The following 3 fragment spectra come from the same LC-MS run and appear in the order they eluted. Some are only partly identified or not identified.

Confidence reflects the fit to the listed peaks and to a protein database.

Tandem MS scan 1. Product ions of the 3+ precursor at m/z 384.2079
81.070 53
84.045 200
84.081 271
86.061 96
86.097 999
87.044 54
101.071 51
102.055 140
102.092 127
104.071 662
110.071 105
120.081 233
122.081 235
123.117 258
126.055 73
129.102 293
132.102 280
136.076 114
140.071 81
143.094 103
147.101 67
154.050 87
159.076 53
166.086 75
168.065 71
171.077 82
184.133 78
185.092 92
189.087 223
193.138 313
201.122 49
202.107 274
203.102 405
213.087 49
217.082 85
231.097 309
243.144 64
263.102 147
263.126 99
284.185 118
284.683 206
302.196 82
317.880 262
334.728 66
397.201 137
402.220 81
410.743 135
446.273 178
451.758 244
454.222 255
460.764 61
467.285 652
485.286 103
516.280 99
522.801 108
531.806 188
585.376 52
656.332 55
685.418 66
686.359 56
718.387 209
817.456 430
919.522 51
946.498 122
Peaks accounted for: none
Match: unidentified

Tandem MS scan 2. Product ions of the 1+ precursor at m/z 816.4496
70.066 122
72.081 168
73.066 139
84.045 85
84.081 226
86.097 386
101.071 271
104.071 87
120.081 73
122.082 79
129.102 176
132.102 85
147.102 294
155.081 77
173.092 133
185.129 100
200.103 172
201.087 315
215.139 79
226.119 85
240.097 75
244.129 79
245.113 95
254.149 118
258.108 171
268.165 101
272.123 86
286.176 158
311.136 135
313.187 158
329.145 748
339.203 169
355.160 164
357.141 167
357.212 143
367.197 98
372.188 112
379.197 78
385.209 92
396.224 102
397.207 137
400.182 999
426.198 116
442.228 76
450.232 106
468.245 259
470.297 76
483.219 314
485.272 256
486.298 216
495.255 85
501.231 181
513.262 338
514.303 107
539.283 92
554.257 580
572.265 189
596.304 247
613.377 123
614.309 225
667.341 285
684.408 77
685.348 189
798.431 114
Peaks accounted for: 132.102 [y1 +L]; 201.087 [b2 +AE]; 329.145 [b3 +Q]; 400.182 [b4 +A]; 501.231 [b5 +T]; 572.265 [b6 +A]; 685.348 [b7 +L]; 470.297 [y5-H2O]; 483.219 [b5-H2O]; 554.257 [b6-H2O]; 667.341 [b7-H2O]; 173.092 [a2]; 372.188 [a4]; 798.431 [precursor-H2O]; 226.119 [int(ATA-H2O)]; 244.129 [int(ATA)]; 268.165 [int(TAL-H2O)]; 286.176 [int(TAL)]; 357.212 [int(ATAL)]; 84.045 [immonium E-H2O]; 86.097 [immonium L/I]; 101.071 [immonium Q]
Match: AEQATALL (confidence 0.85) or anything else (confidence 0.15)
Mods: none
Chemical formula: C35H61N9O13
Matched intensity: 49%
Cleavages seen: 6 of 7
Order taken from the database: A1-E2

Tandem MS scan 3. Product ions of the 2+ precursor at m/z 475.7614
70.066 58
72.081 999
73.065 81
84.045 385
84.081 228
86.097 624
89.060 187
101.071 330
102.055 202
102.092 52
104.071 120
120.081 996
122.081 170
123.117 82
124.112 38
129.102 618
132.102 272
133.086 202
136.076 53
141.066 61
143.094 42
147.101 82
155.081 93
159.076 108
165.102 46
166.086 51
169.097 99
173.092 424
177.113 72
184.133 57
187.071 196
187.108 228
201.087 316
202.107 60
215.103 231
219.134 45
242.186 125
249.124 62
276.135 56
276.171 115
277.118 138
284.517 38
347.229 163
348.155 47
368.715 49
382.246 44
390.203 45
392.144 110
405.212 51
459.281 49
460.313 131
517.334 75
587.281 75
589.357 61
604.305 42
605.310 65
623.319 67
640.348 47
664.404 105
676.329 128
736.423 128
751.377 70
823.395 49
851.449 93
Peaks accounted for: 132.102 [y1 +L]; 219.134 [y2 +S]; 347.229 [y3 +K]; 460.313 [y4 +I]; 589.357 [y5 +E]; 736.423 [y6 +F]; 368.715 [y6²⁺]; 851.449 [y7 +D]; 215.103 [b2 +VD]; 187.108 [a2]; 242.186 [int(IK)]; 249.124 [int(FE-CO)]; 277.118 [int(FE)]; 390.203 [int(FEI)]; 392.144 [int(DFE)]; 72.081 [immonium V]; 84.045 [immonium E-H2O]; 84.081 [immonium K-NH3]; 86.097 [immonium L/I]; 102.055 [immonium E]; 120.081 [immonium F]
Match: VDFEIKSL (confidence 0.99)
Mods: none
Chemical formula: C44H71N9O14
Matched intensity: 52%
Cleavages seen: 7 of 7
Protein's organism: Homo sapiens
Order taken from the database: none

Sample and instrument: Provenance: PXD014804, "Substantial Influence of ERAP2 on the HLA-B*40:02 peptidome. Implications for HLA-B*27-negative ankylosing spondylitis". Material from Homo sapiens was analysed. Conditions of this sample: strain: HMy2.C1R transfected with HLA-B*40:02; material: B lymphoblastoid cells; extract: HLA class I-bound peptides (W6/32 immunoaffinity, acid elution). The peptides under study were measured in the absence of a protease digestion step. Instrument: Q Exactive, HCD.